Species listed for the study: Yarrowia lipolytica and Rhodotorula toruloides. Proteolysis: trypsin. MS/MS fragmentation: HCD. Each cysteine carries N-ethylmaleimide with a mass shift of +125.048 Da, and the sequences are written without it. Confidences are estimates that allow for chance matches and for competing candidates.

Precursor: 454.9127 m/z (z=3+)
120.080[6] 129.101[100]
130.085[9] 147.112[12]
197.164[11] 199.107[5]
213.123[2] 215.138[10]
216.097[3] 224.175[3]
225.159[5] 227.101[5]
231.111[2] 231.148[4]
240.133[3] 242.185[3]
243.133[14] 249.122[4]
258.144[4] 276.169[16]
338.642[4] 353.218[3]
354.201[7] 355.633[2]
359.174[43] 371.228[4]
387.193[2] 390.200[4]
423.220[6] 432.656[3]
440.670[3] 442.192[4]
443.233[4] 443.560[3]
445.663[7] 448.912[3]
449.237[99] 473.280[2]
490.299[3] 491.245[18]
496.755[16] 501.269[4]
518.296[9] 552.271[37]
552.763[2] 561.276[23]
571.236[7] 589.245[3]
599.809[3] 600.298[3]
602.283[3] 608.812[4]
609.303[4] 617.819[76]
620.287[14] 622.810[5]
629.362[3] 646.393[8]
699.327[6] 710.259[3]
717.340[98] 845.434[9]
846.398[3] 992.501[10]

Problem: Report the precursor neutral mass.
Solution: First m/z − 1.00728, then × 3: 1361.716 Da.

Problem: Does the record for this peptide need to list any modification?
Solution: No, nothing to report.

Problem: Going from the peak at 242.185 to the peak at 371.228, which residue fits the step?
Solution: The residue matching the gap of 129.043 is glutamate (E), residue mass 129.043.

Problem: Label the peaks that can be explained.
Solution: imm. F 120.080; y1-H2O 129.101; y1-NH3 130.085; y1 147.112; internal PE-CO 199.107; internal LE-CO 215.138; internal SQ 216.097; b2-H2O 224.175; b2-NH3 225.159; internal PE 227.101; b2 242.185; internal LE 243.133; y2-H2O 258.144; internal FK 276.169; b3-H2O 353.218; b3-NH3 354.201; y6^2 359.174; b3 371.228; internal LEF 390.200; y7^2 423.220; internal PESQ 442.192; p-H2O^3 448.912; p-NH3^3 449.237; a4 490.299; y4 491.245; y8^2 496.755; b4-NH3 501.269; b4 518.296; y9-H2O^2 552.271; y9-NH3^2 552.763; y9^2 561.276; internal PESQE 571.236; b10-H2O^2 599.809; b10-NH3^2 600.298; b10^2 608.812; y10-NH3^2 609.303; y10^2 617.819; y5 620.287; b5-NH3 629.362; b5 646.393; y6-H2O 699.327; y6 717.340; y7 845.434; y8 992.501

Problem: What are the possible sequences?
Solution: KLEFKPESQEK (prob. 99%)

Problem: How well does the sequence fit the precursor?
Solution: The expected m/z is 454.9136, making the error -2.1 ppm.

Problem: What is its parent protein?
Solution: Succinate--CoA ligase [ADP-forming] subunit beta, mitochondrial (RHTO0S_02e07954g, A0A061AH13, Rhodotorula toruloides), residues 200 to 210 (not unique: other genes encoding it, 2).

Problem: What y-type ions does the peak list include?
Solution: y1, y4, y5, y6, y7, y8, y9 and y10.

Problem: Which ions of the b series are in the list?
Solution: b2, b3, b4, b5 and b10.